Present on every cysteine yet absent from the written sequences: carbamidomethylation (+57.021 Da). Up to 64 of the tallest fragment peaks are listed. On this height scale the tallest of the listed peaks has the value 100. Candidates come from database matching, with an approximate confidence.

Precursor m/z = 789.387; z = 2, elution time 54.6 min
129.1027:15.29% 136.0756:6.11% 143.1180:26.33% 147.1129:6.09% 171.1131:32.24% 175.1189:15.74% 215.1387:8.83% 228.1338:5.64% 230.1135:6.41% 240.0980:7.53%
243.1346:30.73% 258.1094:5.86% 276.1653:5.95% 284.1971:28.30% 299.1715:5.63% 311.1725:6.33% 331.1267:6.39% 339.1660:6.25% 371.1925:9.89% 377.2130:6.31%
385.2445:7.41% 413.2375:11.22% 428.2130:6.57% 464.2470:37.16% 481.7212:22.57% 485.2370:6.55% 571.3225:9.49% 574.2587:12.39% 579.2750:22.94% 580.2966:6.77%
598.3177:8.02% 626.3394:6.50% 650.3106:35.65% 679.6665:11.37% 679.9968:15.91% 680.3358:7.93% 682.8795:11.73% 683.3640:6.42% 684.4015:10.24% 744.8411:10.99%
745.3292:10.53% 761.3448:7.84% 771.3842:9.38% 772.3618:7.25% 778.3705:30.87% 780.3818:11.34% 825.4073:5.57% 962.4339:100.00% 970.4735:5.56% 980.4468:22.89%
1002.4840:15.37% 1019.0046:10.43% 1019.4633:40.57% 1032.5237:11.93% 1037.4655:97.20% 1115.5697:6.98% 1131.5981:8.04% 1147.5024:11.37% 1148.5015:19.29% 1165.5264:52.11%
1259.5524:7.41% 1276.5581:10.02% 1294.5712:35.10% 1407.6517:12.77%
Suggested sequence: GILEQGW[Oxidation]QADSTTR - 90%
Elemental formula: C66H104N20O25 | Intensity explained: 75% | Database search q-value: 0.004 | Protein's organism: Homo sapiens | Order not fixed by the main ion series: G1-I2
Interpreted peaks: a2 (143.12); b2 (171.11); y1 (175.12); internal-LE-CO (215.14); internal-EQ-CO (230.11); internal-EQ-H2O (240.10); internal-LE (243.13); internal-EQ (258.11); y2 (276.17); b3 (284.20); internal-LEQ (371.19); y3 (377.21); a4 (385.24); b4 (413.24); internal-LEQG (428.21); y4 (464.25); y8-H2O(2+) (481.72); y10-H2O(2+) (574.26); y5 (579.28); b6 (598.32); y6 (650.31); y7-NH3 (761.34); y7 (778.37); p-H2O(2+) (780.38); y8-H2O (962.43); y8 (980.45); y9-H2O (1019.46); y9 (1037.47); y10-H2O (1147.50); y10-NH3 (1148.50); y10 (1165.53); y11-H2O (1276.56); y11 (1294.57); y12 (1407.65)

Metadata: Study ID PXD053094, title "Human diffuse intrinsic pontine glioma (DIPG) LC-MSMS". Sample: Homo sapiens. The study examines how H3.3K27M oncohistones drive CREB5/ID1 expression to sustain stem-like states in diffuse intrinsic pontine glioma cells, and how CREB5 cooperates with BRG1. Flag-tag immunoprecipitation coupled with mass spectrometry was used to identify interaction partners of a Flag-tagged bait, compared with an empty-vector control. Sample conditions: material: anti-Flag immunoprecipitate from whole-cell lysate; extract: Flag affinity pull-down, SDS-PAGE gel bands. The proteins had been digested by trypsin. Instrument: Q Exactive HF; fragmentation: HCD.